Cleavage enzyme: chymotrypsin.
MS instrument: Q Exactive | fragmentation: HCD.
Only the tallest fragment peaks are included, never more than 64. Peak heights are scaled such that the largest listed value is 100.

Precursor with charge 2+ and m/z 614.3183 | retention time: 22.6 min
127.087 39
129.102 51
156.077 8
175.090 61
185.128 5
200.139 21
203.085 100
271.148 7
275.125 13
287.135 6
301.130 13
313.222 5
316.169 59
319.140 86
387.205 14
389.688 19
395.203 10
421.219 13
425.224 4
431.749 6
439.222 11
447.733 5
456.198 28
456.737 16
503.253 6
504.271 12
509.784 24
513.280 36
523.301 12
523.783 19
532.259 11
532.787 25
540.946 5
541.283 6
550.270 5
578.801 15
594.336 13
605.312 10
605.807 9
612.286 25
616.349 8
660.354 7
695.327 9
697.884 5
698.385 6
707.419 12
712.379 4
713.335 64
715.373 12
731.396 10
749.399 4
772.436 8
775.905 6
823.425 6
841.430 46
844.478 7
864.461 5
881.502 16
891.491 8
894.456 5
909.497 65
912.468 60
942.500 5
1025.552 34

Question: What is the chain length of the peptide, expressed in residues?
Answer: 11 residues.

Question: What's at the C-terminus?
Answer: Tyrosine (Y)

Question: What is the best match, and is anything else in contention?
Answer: AMLAKTGVHHY
P(correct): 99%

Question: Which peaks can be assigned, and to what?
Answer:
- b2, 203.085
- y2, 319.140
- b9, 909.497
- y6, 713.335
- a2, 175.090
- y8, 912.468
- b3, 316.169
- y7, 841.430
- y9^2, 513.280
- y9, 1025.552
- y3, 456.198
- y5, 612.286
- internal-AK, 200.139
- b10^2, 523.783
- y8^2, 456.737
- a9, 881.502
- y10^2, 578.801
- b4, 387.205
- y2-18, 301.130
- internal-HH, 275.125
- y7^2, 421.219
- y9-18^2, 504.271
- internal-TGVH, 395.203
- precursor-18^2, 605.312
- precursor-17^2, 605.807
- y6-18, 695.327
- b9-18, 891.491
- b8, 772.436
- b6, 616.349
- y7-18, 823.425
- y8-18, 894.456
- internal-LA, 185.128
- y8-18^2, 447.733
- internal-LAK, 313.222

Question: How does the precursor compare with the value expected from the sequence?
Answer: The expected m/z is 614.3188, making the error -0.8 ppm.